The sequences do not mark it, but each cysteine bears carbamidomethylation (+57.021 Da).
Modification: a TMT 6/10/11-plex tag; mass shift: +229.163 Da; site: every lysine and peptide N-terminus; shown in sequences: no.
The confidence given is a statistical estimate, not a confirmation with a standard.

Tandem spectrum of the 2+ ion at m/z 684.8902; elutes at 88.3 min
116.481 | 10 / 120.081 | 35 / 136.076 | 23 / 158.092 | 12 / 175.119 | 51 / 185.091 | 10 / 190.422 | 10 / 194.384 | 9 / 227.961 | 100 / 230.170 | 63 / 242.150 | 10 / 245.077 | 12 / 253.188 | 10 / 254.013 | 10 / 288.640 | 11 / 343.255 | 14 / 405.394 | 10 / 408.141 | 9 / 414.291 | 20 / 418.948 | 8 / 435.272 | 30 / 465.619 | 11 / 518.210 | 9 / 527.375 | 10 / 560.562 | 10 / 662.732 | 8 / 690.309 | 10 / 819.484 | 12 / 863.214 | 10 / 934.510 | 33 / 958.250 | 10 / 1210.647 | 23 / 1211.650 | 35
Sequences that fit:
  IAIYEDFLR | very high, 99%
PTMs: only the fixed ones
Mass error: +0.5 ppm
Share of listed intensity explained: 48%
Cleavages seen: 6 of 8
Source protein: ATP-dependent RNA helicase (cg5800, Q9VX34)
Position in protein: 374-382
Taxon: Drosophila melanogaster
Measured neutral mass: 1367.766 Da
Ions assigned:
120.081	immonium F
136.076	immonium Y
158.092	y1-NH3+
175.119	y1+
230.170	intact tag
343.255	b1+
408.141	internal-YED
414.291	b2+
435.272	y3+
527.375	b3+
819.484	b5+
934.510	b6+

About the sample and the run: Sampled organism(s): Drosophila melanogaster. Sample details: material: embryos; time: 18-24 h after egg laying; extract: anti-HA immunoprecipitation; mixed conditions: BRWD3-HA IP and Oregon-R control IP, 3 replicates each. The enzyme used for digestion was trypsin. MS/MS on Orbitrap Fusion, fragmentation by HCD.